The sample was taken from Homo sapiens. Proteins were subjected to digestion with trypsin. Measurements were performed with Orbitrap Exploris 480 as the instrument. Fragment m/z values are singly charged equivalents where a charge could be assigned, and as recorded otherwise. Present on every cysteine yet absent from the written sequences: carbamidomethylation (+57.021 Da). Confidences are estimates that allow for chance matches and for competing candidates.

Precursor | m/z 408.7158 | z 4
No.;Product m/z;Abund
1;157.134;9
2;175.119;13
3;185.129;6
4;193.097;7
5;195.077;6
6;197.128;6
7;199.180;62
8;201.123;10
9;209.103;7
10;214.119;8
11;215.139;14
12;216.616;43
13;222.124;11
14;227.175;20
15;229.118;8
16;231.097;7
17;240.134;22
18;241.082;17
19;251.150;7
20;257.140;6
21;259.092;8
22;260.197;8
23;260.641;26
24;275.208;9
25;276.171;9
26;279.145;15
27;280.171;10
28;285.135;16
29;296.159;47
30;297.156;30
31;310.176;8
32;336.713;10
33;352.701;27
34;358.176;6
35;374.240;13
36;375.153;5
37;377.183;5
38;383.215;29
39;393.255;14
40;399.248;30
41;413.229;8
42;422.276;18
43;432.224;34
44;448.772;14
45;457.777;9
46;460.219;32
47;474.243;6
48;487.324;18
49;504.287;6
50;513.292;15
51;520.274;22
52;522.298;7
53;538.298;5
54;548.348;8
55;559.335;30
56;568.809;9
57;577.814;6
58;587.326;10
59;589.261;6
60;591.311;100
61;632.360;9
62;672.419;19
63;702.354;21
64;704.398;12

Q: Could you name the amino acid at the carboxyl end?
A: Lysine, K.

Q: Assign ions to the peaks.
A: [(275.208, "y2"), (422.276, "y3"), (559.335, "y4"), (280.171, "y4++"), (672.419, "y5"), (336.713, "y5++"), (393.255, "y6++"), (457.777, "y7++"), (522.298, "y8++"), (240.134, "b2"), (297.156, "b3"), (460.219, "b4"), (589.261, "b5"), (448.772, "y7-H2O++"), (513.292, "y8-H2O++"), (577.814, "y9-H2O++"), (222.124, "b2-H2O"), (279.145, "b3-H2O"), (432.224, "a4"), (413.229, "internal HFK")]

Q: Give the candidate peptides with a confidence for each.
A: [Gln->pyro-Glu]-QKGYEEEIIHFKK
Confidence: high, 99%
Also possible: -

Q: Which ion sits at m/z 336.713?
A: Peak at m/z 336.713, assigned y5++: the last 5 residues (IHFKK), charge 2+.